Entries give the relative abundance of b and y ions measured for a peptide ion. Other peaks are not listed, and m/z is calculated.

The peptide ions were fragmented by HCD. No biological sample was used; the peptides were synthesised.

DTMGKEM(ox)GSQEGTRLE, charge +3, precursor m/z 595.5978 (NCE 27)
148.060 84 y1
217.082 72 b2
261.145 11 y2
416.712 9 y7^2
417.246 9 y3
518.293 9 y4
575.315 87 y5
704.357 57 y6
719.336 78 y13^2
784.856 100 y14^2
832.416 25 y7

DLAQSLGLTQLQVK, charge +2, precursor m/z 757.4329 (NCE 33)
147.113 21 y1
229.118 79 b2
246.181 10 y2
300.155 31 b3
374.240 16 y3
428.214 11 b4
487.324 20 y4
515.246 12 b5
615.382 15 y5
716.430 43 y6
829.514 18 y7
886.536 100 y8
999.620 35 y9
1086.652 63 y10
1214.710 10 y11
1285.747 7 y12

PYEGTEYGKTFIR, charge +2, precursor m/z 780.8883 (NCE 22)
175.119 29 y1
261.123 39 b2
390.166 52 b3
447.187 15 b4
536.319 34 y4
586.309 16 y10^2
650.830 100 y11^2
677.278 28 b6
721.436 48 y6
732.362 66 y12^2
840.341 14 b7
884.499 47 y7
1013.541 33 y8
1025.457 24 b9
1171.611 71 y10
1300.653 46 y11
1463.717 10 y12

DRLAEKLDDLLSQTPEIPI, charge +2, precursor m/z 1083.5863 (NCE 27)
229.155 36 y2
342.239 3 y3
456.257 2 b4
568.334 12 y5
585.299 6 b5
585.312 6 b10^2
669.382 4 y6
713.394 2 b6
799.923 9 b14^2
826.478 3 b7
912.971 54 b16^2
941.505 4 b8
948.022 3 y17^2
969.513 100 b17^2
1026.073 2 y18^2
1056.532 4 b9
1169.616 3 b10
1282.700 6 b11
1598.838 3 b14

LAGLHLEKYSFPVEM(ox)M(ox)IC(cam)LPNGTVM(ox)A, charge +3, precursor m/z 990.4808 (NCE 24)
185.128 2 b2
237.090 100 y2
336.159 23 y3
437.206 3 y4
492.293 4 b5
494.228 4 y5
556.809 3 b10^2
605.377 3 b6
608.271 4 y6
630.343 7 b11^2
678.869 2 b12^2
705.324 47 y7
728.403 7 b13^2
734.420 6 b7
792.925 9 b14^2
818.408 9 y8
862.515 4 b8
866.442 4 b15^2
939.960 9 b16^2
978.438 7 y9
996.502 23 b17^2
1025.578 4 b9
1076.517 19 b18^2
1112.610 3 b10
1133.059 66 b19^2
1181.586 3 b20^2
1238.607 10 b21^2
1259.678 21 b11
1267.118 4 b22^2
1317.642 16 b23^2
1367.176 17 b24^2
1455.799 4 b13
1514.636 2 y13
1584.842 4 b14